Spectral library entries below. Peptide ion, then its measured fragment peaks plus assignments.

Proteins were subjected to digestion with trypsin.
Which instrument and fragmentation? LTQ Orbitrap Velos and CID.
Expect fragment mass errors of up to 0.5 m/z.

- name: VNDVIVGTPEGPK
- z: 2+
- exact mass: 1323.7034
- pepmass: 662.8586
        mz        int        Ion
    685.40        100         y7
    784.50         83         y8
    897.55         67         y9
    640.48         34         b6
    541.35         34         b5
    527.36         27         y5
    329.18         21         b3
    628.38         20         y6
    428.25         19         b4
    653.64         19
    898.57         16 y9 isotope
    785.48         16 y8 isotope
    686.42         14 y7 isotope
    623.43         13     b6-NH3
    645.24         12
    400.26         10         a4
    766.39         10     y8-H2O
    442.24         10
    577.65          9
    524.25          9     b5-NH3
    879.57          8     y9-H2O
   1111.61          8        y11
    667.41          8     y7-H2O
    888.55          8
    641.44          7 b6 isotope
    780.46          7     b8-H2O
    798.45          7         b8
    996.63          7        y10
    651.51          7
    697.43          6         b7
    622.36          6     b6-H2O
    542.35          6 b5 isotope
    737.90          6
    644.22          6
    411.20          6     b4-NH3
    427.36          5
    654.37          5
    646.03          4
    639.72          4
    513.32          4         a5
    383.23          4
    516.43          4
    496.35          4
    599.42          4
    528.41          4 y5 isotope
    595.39          3
    846.54          3
    301.23          3
    612.44          3         a6
    598.48          3
    629.41          3 y6 isotope
    650.82          3
    680.45          3     b7-NH3
    523.18          3
    944.63          3
    410.26          3     b4-H2O
    613.45          3
    781.53          3
    702.54          3
    480.31          3
    627.53          3
    425.27          3
    767.41          3
    526.38          3
//
How sure: 0.99